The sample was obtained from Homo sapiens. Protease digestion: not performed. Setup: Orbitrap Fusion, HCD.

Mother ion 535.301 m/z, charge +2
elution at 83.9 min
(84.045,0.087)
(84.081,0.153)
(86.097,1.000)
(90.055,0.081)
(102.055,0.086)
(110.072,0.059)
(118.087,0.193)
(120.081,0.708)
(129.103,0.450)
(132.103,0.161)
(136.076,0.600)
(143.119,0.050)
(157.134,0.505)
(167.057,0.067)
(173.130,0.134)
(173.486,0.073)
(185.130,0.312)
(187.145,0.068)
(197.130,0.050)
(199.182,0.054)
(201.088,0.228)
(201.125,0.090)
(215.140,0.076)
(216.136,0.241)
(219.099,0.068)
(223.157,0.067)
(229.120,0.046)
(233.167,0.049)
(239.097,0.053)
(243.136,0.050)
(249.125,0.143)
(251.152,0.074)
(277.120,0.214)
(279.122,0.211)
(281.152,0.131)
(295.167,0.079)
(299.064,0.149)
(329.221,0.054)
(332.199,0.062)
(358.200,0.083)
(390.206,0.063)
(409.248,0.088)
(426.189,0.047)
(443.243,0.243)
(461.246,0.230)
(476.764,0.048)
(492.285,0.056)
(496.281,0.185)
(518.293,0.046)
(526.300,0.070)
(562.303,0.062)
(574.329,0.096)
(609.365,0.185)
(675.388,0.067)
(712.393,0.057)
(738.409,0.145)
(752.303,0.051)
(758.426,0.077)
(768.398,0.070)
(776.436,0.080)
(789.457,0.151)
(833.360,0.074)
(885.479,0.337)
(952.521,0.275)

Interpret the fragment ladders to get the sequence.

The precursor at m/z 535.301 with charge 2+ has a neutral mass of 1068.587 Da.

The y ions, taken from the C-terminus, build up from water plus a proton (19.018):
y1 118.087: +99.069 = V
y2 281.152: +163.065 = Y
y3 409.248: +128.096 = K
y4 496.281: +87.033 = S
y5 609.365: +113.084 = L/I
y6 738.409: +129.044 = E
y7 885.479: +147.070 = F
Final y -> MH+: 184.12 = a gap that may be A + L/I (this step gives no order)

Starting from a proton (1.007), the b series reads from the N-terminus:
b2 185.130: +184.123 = a gap that may be A + L/I (this step gives no order)
b3 332.199: +147.069 = F
b4 461.246: +129.047 = E
b5 574.329: +113.083 = L/I
b7 789.457: +215.128 = a gap that may be K + S (this step gives no order)
b8 952.521: +163.064 = Y
How far from the last b ion to MH+ minus water? 99.06 = V

These singly charged ions give only part of the sequence: {184.123}FELSKYV. Read L as L or I.

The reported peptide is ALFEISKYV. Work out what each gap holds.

The gap of 184.123 is AL, calculated 184.121.
Calculated mass 1068.586 Da; observed 1068.587 Da.

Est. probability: 99%
Fragment annotation: 84.045 = imm. E-H2O, 84.081 = imm. K-NH3, 86.097 = imm. L/I, 102.055 = imm. E, 118.087 = y_1, 120.081 = imm. F, 136.076 = imm. Y, 157.134 = a_2, 173.130 = int. IS-CO, 185.130 = b_2, 201.125 = int. IS, 215.140 = int. EI-CO, 216.136 = int. SK, 243.136 = int. EI, 249.125 = int. FE-CO, 277.120 = int. FE, 281.152 = y_2, 329.221 = int. ISK, 332.199 = b_3, 390.206 = int. LFE, 409.248 = y_3, 443.243 = y_7++, 461.246 = b_4, 476.764 = b_8++, 492.285 = int. ISKY, 496.281 = y_4, 526.300 = prec-H2O++, 574.329 = b_5, 609.365 = y_5, 738.409 = y_6, 789.457 = b_7, 885.479 = y_7, 952.521 = b_8